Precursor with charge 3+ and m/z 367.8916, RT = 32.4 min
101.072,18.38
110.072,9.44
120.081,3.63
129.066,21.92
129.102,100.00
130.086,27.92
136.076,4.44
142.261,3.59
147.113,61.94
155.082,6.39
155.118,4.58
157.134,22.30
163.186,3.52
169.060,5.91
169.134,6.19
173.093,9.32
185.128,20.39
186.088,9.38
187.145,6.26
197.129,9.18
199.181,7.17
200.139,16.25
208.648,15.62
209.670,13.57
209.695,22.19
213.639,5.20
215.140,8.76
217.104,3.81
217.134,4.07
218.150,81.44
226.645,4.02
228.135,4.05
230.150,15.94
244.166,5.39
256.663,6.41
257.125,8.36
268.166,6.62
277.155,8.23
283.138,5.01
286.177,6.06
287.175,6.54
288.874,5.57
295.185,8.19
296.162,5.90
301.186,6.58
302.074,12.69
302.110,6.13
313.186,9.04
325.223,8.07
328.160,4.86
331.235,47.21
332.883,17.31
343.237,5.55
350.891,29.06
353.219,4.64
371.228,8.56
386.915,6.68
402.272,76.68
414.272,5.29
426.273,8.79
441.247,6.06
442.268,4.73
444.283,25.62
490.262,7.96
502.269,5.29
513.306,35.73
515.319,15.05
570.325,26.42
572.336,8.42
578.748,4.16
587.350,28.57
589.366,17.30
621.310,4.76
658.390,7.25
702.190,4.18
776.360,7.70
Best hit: TKITAGQALAK (confidence 0.80) / TKITAGQAIAK (confidence 0.20)
Ions assigned, taking the likeliest candidate: 101.072 Imm-Q | 129.066 int(AG) | 129.102 y1-H2O | 130.086 y1-NH3 | 147.113 y1 | 155.082 int(TA-H2O) | 157.134 int(AL-CO) | 173.093 int(TA) | 185.128 int(AL) | 186.088 int(GQ) | 187.145 int(IT-CO) | 197.129 int(IT-H2O) | 200.139 y2-H2O | 213.639 b4-H2O++ | 215.140 int(IT) | 218.150 y2 | 230.150 b2 | 257.125 int(AGQ) | 268.166 int(ITA-H2O) | 286.177 int(ITA) | 313.186 int(QAL) | 325.223 b3-H2O | 328.160 int(AGQA) | 331.235 y3 | 343.237 b3 | 402.272 y4 | 414.272 int(KITA) | 426.273 b4-H2O | 444.283 b4 | 513.306 y5-NH3 | 515.319 b5 | 570.325 y6-NH3 | 572.336 b6 | 587.350 y6 | 658.390 y7

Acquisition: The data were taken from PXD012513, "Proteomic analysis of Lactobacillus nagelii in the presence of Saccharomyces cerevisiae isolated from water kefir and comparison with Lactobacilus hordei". Proteolysis was carried out with trypsin. Note that the data were acquired on Q Exactive HF with HCD fragmentation.